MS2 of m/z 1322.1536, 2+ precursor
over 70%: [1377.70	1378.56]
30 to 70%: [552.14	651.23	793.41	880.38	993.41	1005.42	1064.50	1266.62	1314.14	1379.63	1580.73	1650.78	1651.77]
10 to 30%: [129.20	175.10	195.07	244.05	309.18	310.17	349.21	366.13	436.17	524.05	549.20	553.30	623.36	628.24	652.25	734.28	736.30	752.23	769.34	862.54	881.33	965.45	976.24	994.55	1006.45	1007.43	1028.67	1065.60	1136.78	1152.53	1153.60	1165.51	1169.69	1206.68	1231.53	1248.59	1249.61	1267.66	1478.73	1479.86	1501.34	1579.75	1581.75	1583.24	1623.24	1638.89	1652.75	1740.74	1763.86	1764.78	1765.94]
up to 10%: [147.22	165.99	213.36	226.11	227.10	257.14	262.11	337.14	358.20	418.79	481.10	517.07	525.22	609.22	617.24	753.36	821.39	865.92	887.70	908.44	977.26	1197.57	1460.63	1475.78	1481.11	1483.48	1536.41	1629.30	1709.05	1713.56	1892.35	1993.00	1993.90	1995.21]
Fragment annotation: 175.10 is y1+ +R, 262.11 is y2+ +S, 349.21 is y3+ +S, 436.17 is y4+ +S, 549.20 is y5+ +L, 793.41 is y7+ +MI, 908.44 is y8+ +D, 1005.42 is y9+ +P, 1152.53 is y10+ +F, 1377.70 is y12+ +PQ, 1478.73 is y13+ +T, 1579.75 is y14+ +T, 1650.78 is y15+ +A, 1763.86 is y16+ +I, 1993.00 is y18+ +TQ, 195.07 is b2+ +GH, 309.18 is b3+ +N, 366.13 is b4+ +G, 552.14 is b5+ +W, 651.23 is b6+ +V, 752.23 is b7+ +T, 880.38 is b8+ +Q, 993.41 is b9+ +I, 1064.50 is b10+ +A, 1165.51 is b11+ +T, 1266.62 is b12+ +T, 1638.89 is b15+ +PQF, 244.05 is y2-H2O+, 1460.63 is y13-H2O+, 734.28 is b7-H2O+, 1248.59 is b12-H2O+, 1249.61 is b12-NH3+, 623.36 is a6+, 965.45 is a9+, 1314.14 is p-NH3++, 553.30 is b5+ M+1, 652.25 is b6+ M+1, 753.36 is b7+ M+1, 881.33 is b8+ M+1, 994.55 is b9+ M+1, 1006.45 is y9+ M+1, 1065.60 is b10+ M+1, 1153.60 is y10+ M+1, 1267.66 is b12+ M+1, 1378.56 is y12+ M+1, 1479.86 is y13+ M+1, 1651.77 is y15+ M+1, 1993.90 is y18+ M+1
Matches:
1) GHNGWVTQIATTPQFPDMILSSSR (confidence 99%)
Modifications: none | Formula: C116H179N33O36S | Calculated monoisotopic mass: 2642.2911 Da | Precursor mass error: +0.6 ppm | Explained intensity: 65% | Observed mass: 2642.293 Da | Residues the ladder does not order: G1-H2, P13-Q14, M18-I19

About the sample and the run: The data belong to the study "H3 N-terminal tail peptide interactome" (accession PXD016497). The sample was prepared from Xenopus laevis. Sample details: material: egg extract; extract: biotinylated H3.3 N-terminal tail peptide pull-down, streptavidin beads. The sample was digested using trypsin. Measured on Orbitrap Fusion (HCD). Expect fragment mass errors of up to 0.5 m/z.